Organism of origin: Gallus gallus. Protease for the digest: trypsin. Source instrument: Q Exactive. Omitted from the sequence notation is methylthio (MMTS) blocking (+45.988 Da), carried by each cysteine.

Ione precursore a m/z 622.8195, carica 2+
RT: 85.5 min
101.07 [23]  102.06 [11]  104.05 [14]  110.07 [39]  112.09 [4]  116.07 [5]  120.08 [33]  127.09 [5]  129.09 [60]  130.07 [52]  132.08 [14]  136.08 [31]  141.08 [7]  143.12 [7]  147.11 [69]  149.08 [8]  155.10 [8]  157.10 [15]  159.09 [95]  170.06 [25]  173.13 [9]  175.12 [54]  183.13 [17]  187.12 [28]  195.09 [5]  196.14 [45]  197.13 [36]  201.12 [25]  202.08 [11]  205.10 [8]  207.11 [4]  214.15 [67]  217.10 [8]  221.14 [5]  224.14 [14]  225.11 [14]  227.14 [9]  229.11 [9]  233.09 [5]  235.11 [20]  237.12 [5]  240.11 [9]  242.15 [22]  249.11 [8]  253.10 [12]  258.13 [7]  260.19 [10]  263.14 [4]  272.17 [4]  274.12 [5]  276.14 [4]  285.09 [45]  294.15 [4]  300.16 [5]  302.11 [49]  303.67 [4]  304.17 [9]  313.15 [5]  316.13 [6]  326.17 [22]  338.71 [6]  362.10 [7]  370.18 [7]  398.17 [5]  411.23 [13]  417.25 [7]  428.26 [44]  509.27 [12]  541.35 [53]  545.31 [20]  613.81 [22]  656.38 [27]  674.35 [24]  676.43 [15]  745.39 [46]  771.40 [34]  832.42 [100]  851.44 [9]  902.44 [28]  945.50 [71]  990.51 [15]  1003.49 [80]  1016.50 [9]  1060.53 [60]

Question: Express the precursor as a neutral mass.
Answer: The expression (m/z − 1.00728) × 2 evaluates to 1243.624 Da.

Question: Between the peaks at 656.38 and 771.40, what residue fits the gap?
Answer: The separation is 115.02, consistent with asparagine (N) with deamidation at residue mass 115.03.

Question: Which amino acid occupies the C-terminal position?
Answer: Arginine, R.

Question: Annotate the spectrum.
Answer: y1 175.12; y4 428.26; y5 541.35; y6 656.38; y7 771.40; y8 902.44; y9 1003.49; b2 242.15; y4-NH3 411.23; b2-H2O 224.14; b3-NH3 326.17; a1 101.07; parent-H2O++ 613.81; int. MN[Deamidated]D 362.10; M immonium 104.05; R-NH3 immonium 112.09

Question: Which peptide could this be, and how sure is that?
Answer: QITMN[Deamidated]DLPVGR (99%)